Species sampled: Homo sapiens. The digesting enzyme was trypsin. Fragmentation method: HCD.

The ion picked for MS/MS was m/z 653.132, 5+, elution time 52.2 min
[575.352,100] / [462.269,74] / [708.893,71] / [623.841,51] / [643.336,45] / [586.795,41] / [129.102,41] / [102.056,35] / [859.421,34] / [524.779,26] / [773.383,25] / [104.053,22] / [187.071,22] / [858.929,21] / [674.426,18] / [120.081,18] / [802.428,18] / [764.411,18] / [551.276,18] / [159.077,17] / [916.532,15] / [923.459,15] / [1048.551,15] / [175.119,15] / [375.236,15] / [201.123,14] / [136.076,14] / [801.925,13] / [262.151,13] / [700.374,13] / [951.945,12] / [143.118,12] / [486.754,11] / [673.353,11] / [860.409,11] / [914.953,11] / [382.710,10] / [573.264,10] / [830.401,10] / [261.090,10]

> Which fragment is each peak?
175.119: y1 | 262.151: y2 | 375.236: y3 | 462.269: y4 | 575.352: y5 | 674.426: y6 | 916.532: y8 | 623.841: y11^2 | 708.893: y13^2 | 801.925: y15^2 | 129.102: b2^2 | 673.353: b6 | 859.421: b8 | 486.754: b9^2 | 551.276: b10^2 | 586.795: b11^2 | 643.336: b12^2 | 773.383: b14^2 | 830.401: b15^2 | 951.945: b18^2 | 700.374: y13-NH3^2 | 764.411: y14-H2O^2 | 914.953: y17-NH3^2 | 159.077: internal-GE-CO | 187.071: internal-GE | 201.123: internal-LS | 261.090: internal-ME | 102.056: E immonium | 104.053: M immonium | 802.428: y15^2 iso1

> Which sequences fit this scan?
KKDSVDGELEALMENGEGLSDKNQVLSLSR
Reliability: 0.99
Runners-up: -